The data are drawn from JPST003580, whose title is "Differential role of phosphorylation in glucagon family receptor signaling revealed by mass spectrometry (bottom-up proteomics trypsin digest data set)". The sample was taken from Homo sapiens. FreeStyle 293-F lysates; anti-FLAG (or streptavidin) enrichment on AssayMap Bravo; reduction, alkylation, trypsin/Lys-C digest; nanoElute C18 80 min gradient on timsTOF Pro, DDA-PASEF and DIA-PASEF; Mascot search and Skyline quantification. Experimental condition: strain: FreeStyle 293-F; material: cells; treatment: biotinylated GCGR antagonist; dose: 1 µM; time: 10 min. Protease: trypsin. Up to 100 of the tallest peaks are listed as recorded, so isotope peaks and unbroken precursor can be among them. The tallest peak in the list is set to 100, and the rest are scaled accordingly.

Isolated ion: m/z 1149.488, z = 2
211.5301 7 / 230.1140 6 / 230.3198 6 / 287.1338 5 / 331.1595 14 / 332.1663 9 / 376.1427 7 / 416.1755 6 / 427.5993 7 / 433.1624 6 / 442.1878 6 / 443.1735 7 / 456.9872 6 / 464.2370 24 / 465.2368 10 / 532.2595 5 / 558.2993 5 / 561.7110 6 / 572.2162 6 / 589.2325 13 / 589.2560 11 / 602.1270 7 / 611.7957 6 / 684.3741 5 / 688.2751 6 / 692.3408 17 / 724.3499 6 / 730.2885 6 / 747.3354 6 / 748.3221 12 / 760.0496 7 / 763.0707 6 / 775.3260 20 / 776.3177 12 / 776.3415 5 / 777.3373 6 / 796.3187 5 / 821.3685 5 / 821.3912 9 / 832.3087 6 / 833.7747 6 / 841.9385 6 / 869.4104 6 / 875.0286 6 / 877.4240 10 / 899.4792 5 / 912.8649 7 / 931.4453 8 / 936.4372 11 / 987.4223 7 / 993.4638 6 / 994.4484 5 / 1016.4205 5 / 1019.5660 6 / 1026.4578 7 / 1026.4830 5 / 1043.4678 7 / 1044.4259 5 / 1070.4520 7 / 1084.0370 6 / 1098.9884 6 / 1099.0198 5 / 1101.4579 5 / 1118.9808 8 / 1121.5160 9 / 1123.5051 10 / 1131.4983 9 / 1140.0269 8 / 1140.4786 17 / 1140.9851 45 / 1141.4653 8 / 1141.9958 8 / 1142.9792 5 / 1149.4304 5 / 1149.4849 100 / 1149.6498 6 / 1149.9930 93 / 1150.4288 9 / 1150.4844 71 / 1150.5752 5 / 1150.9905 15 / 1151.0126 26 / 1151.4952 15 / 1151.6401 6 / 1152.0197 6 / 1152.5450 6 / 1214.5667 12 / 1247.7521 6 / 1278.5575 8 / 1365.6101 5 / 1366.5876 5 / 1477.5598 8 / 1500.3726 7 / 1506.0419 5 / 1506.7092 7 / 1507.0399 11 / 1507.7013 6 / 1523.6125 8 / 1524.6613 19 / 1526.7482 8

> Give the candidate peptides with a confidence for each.
[Carbamidomethyl]-TATEEWGTEDWNEDLSETK
Match confidence: fairly high, 85%

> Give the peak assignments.
1149.4849 (precursor++), 1149.9930 (precursor++ isotope), 1140.9851 (precursor-NH3++), 464.2370 (y4), 775.3260 (b6), 692.3408 (y6), 1140.4786 (precursor-H2O++), 331.1595 (b3), 589.2560 (b5), 465.2368 (y4 isotope), 821.3912 (y7), 1121.5160 (y9), 1477.5598 (b12), 1070.4520 (y18++), 747.3354 (a6), 230.1140 (b2), 442.1878 (b4-H2O), 1044.4259 (b9-H2O)

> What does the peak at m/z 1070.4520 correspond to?
The peak at m/z 1070.4520 is assigned to y18++, which represents the last 18 residues (ATEEWGTEDWNEDLSETK), charge 2+.

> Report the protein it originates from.
Ubiquitin-associated protein 2-like (UBAP2L, Q14157), residues 239 to 257.

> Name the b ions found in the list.
b2, b3, b5, b6 and b12.